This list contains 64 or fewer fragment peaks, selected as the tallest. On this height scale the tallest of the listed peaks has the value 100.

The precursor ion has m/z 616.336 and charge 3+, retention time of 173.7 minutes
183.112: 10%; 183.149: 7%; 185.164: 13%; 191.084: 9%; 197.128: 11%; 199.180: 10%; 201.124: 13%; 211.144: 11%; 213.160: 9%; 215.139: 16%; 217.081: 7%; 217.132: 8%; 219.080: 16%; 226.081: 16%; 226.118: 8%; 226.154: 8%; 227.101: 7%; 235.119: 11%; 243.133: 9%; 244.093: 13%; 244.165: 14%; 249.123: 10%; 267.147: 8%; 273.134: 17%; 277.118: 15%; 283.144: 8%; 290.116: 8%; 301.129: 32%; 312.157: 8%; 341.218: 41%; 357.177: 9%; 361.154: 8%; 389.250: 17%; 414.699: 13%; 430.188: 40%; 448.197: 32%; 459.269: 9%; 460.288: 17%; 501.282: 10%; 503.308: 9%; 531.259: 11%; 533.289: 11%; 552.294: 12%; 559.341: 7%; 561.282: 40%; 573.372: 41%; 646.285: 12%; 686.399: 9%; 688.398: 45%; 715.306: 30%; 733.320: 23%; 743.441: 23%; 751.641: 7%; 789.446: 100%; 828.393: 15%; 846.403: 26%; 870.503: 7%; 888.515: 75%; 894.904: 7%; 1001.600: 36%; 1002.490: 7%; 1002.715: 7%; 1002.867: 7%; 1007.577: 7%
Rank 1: M(ox)AAAGLDSLLVTDLATIR, very strong
Modifications: oxidation on M1
Monoisotopic mass: 1845.9870 Da
Intensity explained: 54%
From protein: Aminopeptidase P (pepP, Q8KC18)
Protein's organism: Chlorobaculum tepidum
Precursor neutral mass: 1845.986 Da
Order taken from the database: M1-A2, G5-L6, T16-R18
Matched peaks: 183.112 (internal-SL-18); 185.164 (internal-LV-28); 191.084 (a(2)); 197.128 (internal-TI-18); 201.124 (internal-SL); 213.160 (internal-LV); 215.139 (internal-TI); 217.081 (internal-TD); 219.080 (b(2)); 226.118 (b(3)-64); 290.116 (b(3)); 357.177 (internal-AGLD); 361.154 (b(4)); 389.250 (y(3)); 460.288 (y(4)); 531.259 (b(6)); 573.372 (y(5)); 646.285 (b(7)); 688.398 (y(6)); 715.306 (b(8)-18); 733.320 (b(8)); 789.446 (y(7)); 828.393 (b(9)-18); 846.403 (b(9)); 870.503 (y(8)-18); 888.515 (y(8)); 1001.600 (y(9))

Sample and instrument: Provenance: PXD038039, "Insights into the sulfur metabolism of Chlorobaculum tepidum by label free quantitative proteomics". Organism of origin: Chlorobaculum tepidum TLS. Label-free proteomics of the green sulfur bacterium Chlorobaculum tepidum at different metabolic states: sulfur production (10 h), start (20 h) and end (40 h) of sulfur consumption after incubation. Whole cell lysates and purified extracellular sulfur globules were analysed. Recorded for this sample: material: whole cell lysate; time: 20 hours post incubation. The digest was prepared with trypsin. Fragmentation was carried out by HCD.